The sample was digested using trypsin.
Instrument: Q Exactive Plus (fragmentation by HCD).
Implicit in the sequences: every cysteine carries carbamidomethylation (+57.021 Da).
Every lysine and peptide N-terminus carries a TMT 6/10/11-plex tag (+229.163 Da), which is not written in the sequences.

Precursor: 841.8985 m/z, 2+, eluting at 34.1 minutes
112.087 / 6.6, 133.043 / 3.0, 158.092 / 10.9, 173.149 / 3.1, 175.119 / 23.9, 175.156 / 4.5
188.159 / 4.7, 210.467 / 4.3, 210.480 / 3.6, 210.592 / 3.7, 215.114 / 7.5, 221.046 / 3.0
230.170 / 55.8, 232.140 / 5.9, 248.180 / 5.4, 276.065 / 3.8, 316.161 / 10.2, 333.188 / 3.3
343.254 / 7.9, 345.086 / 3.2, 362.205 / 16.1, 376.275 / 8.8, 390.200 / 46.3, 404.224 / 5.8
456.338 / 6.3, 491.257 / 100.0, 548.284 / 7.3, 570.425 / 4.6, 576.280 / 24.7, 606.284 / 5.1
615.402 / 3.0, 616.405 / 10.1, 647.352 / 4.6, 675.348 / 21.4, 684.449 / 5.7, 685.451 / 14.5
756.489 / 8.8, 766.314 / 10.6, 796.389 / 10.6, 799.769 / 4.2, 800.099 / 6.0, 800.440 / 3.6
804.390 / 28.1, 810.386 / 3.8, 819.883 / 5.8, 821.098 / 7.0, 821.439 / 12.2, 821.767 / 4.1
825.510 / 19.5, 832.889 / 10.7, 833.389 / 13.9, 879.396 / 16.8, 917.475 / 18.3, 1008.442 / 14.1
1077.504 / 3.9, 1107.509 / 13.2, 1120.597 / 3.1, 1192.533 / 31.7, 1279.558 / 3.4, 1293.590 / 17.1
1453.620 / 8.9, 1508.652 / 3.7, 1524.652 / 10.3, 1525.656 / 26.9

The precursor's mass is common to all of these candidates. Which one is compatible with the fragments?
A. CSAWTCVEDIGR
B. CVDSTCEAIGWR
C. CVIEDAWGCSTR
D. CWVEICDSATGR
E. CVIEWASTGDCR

D

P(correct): 99%
Peak labels: Imm-R-NH3 = 112.087 | Imm-C(cam) = 133.043 | y1-NH3 = 158.092 | y1 = 175.119 | y2-NH3 = 215.114 | cleaved tag = 230.170 | y2 = 232.140 | int(CD) = 276.065 | y3-NH3 = 316.161 | y3 = 333.188 | a1 = 362.205 | b1 = 390.200 | y4 = 404.224 | y5 = 491.257 | a2 = 548.284 | b2 = 576.280 | y6 = 606.284 | a3 = 647.352 | b3 = 675.348 | y7 = 766.314 | b4 = 804.390 | p-H2O++ = 832.889 | p-NH3++ = 833.389 | y8 = 879.396 | b5 = 917.475 | y9 = 1008.442 | b6 = 1077.504 | y10 = 1107.509 | b7 = 1192.533 | b8 = 1279.558 | y11 = 1293.590